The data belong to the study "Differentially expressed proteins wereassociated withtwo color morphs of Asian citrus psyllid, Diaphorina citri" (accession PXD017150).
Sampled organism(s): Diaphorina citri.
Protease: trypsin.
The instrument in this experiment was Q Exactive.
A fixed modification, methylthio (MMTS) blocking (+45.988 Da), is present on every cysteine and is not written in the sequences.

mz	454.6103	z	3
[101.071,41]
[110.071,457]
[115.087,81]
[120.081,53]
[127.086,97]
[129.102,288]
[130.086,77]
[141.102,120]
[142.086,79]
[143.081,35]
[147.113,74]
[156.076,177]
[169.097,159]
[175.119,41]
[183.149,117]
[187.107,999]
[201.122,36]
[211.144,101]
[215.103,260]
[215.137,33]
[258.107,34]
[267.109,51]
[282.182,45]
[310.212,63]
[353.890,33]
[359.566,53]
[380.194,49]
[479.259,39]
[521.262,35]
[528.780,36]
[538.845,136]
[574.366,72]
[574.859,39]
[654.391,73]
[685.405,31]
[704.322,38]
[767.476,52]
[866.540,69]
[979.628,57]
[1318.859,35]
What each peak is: 147.113 y1, 654.391 y5, 767.476 y6, 866.540 y7, 979.628 y8, 538.845 y9^2+, 359.566 y9^3+, 574.366 y10^2+, 215.103 b2, 129.102 y1-H2O, 130.086 y1-NH3, 187.107 a2, 141.102 internal-AP-CO, 169.097 internal-AP, 183.149 internal-PL-CO, 211.144 internal-PL, 267.109 internal-HE, 282.182 internal-APL, 310.212 internal-PLV, 380.194 internal-IHE, 479.259 internal-VIHE, 110.071 Imm-H
Peptide: DVAPLVIHEIKK [very high, 99%]
Modified residues: none
Species: Diaphorina citri
Observed mass: 1360.809 Da
Residues whose order the peaks leave open: D1-V2, H8-K11